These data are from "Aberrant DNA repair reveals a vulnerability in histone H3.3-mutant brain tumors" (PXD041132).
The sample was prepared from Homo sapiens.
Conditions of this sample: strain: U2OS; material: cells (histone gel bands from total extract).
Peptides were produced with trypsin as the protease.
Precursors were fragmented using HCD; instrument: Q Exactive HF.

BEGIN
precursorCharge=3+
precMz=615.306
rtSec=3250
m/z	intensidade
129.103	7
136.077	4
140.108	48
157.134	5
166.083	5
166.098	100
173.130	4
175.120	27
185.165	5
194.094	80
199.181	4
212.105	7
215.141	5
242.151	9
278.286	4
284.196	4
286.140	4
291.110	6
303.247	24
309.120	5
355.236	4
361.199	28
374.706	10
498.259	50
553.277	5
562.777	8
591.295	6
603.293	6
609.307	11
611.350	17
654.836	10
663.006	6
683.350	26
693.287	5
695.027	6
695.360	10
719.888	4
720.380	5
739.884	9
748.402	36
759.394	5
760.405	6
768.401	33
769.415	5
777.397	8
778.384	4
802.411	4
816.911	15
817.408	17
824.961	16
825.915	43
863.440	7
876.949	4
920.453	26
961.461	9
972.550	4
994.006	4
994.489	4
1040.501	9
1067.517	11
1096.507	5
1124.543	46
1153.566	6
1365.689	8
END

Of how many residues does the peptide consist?
A total of 16 residues.

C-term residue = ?
Residue: arginine (R).

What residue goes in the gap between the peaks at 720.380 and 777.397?
Gap 57.017: glycine (G), residue mass 57.021.

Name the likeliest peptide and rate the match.
GHNGLGK[Propionyl]GFGDHIHWR
Confidence: 0.90

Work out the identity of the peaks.
175.12 is y1+; 361.20 is y2+; 498.26 is y3+; 611.35 is y4+; 748.40 is y5+; 374.71 is y5++; 863.44 is y6+; 920.45 is y7+; 1067.52 is y8+; 1124.54 is y9+; 562.78 is y9++; 654.84 is y10++; 1365.69 is y11+; 683.35 is y11++; 739.88 is y12++; 768.40 is y13++; 720.38 is b7+; 777.40 is b8+; 816.91 is y14-NH3++; 759.39 is b8-H2O+; 609.31 is parent-H2O+++; 242.15 is int GK[Propionyl]; 355.24 is int LGK[Propionyl]; 817.41 is y14-NH3++ M+1

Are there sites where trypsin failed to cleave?
No.

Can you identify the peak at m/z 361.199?
It is y2+ at m/z 361.199: the last 2 residues (WR), charge 1+.

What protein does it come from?
Thioredoxin domain-containing protein 12 (TXNDC12, O95881), residues 26 to 41.